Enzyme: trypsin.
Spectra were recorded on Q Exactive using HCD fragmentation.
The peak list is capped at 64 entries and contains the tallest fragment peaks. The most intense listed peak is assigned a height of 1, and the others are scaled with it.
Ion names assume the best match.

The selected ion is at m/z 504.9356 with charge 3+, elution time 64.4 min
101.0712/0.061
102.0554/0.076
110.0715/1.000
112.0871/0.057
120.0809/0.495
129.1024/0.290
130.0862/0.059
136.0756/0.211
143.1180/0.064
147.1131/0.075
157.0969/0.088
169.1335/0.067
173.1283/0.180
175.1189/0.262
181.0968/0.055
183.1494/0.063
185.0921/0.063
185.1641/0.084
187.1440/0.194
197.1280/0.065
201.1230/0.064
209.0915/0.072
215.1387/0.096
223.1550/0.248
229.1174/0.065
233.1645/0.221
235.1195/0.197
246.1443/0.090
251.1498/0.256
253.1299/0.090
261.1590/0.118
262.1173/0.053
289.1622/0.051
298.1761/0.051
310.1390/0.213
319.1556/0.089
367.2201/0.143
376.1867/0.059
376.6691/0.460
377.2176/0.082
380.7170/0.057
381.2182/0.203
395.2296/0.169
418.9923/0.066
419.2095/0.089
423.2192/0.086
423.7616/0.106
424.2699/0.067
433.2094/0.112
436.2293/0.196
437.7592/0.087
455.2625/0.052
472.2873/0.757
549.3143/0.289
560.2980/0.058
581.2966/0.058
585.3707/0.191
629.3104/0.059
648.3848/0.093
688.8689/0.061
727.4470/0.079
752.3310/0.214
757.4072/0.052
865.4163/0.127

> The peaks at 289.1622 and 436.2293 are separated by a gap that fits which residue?
The spacing of 147.0671 matches phenylalanine (F), whose residue mass is 147.0684.

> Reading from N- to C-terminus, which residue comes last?
It is arginine (R).

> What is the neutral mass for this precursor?
(m/z − 1.00728) × 3 = 1511.785 Da.

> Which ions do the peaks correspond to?
y1 +R (175.12); y2 +N (289.16); y3 +F (436.23); y4 +I (549.31); y5 +V (648.38); b2 +HL (251.15); b5++ +RDD (319.16); b6 +D (752.33); b6++ (376.67); b7 +L (865.42); b7++ (433.21); b4-NH3++ (253.13); a2 (223.16); internal-DL-CO (201.12); internal-DL (229.12); internal-IF-CO (233.16); internal-IF (261.16); internal-FN (262.12); immonium H (110.07); immonium R-NH3 (112.09); immonium F (120.08)

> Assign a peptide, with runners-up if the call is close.
HLRDDDLVIFNR, firm, 99%

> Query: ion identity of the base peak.
The identity of the m/z 110.0715 peak is immonium H: the immonium ion of histidine.

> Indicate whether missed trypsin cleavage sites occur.
No cut occurred after R3, so the count is 1.

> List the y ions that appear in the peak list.
y1, y2, y3, y4 and y5.

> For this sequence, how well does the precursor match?
Against the calculated m/z of 504.9354, the error is +0.3 ppm.